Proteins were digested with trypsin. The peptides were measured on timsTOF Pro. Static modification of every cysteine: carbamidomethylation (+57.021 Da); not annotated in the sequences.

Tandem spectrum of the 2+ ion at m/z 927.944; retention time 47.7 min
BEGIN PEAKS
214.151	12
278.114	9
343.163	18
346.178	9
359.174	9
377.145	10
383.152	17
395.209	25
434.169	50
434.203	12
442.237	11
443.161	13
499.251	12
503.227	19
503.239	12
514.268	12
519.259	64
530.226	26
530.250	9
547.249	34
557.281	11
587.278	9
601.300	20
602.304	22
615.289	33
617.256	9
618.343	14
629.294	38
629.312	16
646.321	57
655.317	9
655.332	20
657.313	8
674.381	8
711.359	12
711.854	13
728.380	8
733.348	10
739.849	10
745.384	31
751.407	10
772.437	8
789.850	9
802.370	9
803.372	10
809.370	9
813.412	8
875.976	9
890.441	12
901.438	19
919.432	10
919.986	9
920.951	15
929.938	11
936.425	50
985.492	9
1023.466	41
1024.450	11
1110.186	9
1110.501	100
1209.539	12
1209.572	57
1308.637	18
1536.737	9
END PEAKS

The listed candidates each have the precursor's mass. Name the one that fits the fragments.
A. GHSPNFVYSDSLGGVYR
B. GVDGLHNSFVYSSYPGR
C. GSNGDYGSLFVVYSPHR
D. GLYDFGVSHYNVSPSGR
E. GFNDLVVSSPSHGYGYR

E, that is, GFNDLVVSSPSHGYGYR.

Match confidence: 99%
Annotated peaks: internal GYG = 278.114, internal NDL = 343.163, internal FND = 377.145, y3 = 395.209, b4 = 434.169, y9-H2O++ = 503.227, a5 = 519.259, b5-NH3 = 530.226, b5 = 547.249, y5 = 615.289, b6-NH3 = 629.294, b6 = 646.321, y13++ = 711.359, y13++ 13C = 711.854, b7 = 745.384, y16-H2O++ = 890.441, b9-H2O = 901.438, p-NH3++ = 919.432, y8 = 936.425, y9 = 1023.466, y10 = 1110.501, y11 = 1209.572, y12 = 1308.637, y14 = 1536.737